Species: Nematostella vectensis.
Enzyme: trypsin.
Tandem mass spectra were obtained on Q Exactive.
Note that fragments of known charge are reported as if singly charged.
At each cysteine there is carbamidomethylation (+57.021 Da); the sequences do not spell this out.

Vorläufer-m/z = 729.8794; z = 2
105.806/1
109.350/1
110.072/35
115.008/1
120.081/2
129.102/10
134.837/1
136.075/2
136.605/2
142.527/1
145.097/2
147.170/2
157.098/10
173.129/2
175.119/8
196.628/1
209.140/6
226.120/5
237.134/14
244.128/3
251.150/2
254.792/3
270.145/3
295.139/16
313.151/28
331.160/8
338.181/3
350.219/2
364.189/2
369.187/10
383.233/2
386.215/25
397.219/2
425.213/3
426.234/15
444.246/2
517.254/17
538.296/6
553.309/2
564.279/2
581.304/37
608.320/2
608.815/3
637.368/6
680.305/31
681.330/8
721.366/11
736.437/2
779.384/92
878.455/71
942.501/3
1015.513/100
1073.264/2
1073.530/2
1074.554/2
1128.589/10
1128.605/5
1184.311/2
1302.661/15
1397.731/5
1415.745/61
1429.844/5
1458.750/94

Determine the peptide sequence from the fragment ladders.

The precursor at m/z 729.8794 with charge 2+ has a neutral mass of 1457.744 Da.

With water plus a proton (19.018) as the starting point, the y ladder from the C-terminus reads:
y1 175.119: +156.101 = R
y3 386.215: +211.096 = a gap (could be N + P, in either order)
y4 517.254: +131.039 = M
y6 779.384: +262.130 = a gap (could be V + Y, in either order)
y7 878.455: +99.071 = V
y8 1015.513: +137.058 = H
y9 1128.605: +113.092 = L/I
y11 1302.661: +174.056 = maybe S + S
Delta (MH+ - last y): 156.09 = a gap (could be R, or G + V, in either order)

b series, read from the N-terminus, starting from a proton (1.007):
b ion 157.098: +156.091 = a gap (could be R, or G + V, in either order)
b ion 244.128: +87.030 = S
b ion 331.160: +87.032 = S
b ion 444.246: +113.086 = L/I
b ion 581.304: +137.058 = H
b ion 942.501: +361.197 = an open gap
b ion 1073.530: +131.029 = M
Step from the last b ion to MH+ less water: 367.21 = an open gap

Partial sequence: [gap 156.091]SSLHV[gap 262.130]M[gap 211.096]R. L stands for leucine or isoleucine, which have the same mass.

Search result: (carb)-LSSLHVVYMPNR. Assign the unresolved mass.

- (carb)-L: calculated 156.090, observed 156.091
- VY: calculated 262.132, observed 262.130
- PN: calculated 211.096, observed 211.096
The whole peptide comes to 1457.745 Da, against 1457.744 measured.

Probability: 0.90
Peaks accounted for:
mz,ion
110.072,imm. H
129.102,a1
136.075,imm. Y
157.098,b1
175.119,y1
209.140,HV-CO internal
226.120,b2-H2O
237.134,HV internal
244.128,b2
251.150,LH internal
313.151,b3-H2O
331.160,b3
338.181,SLH internal
350.219,LHV internal
369.187,y3-NH3
386.215,y3
425.213,SSLH internal
426.234,b4-H2O
444.246,b4
517.254,y4
553.309,a5
581.304,b5
608.320,y10^2
721.366,prec-NH3^2
779.384,y6
878.455,y7
942.501,b8
1015.513,y8
1073.530,b9
1128.605,y9
1302.661,y11
1458.750,prec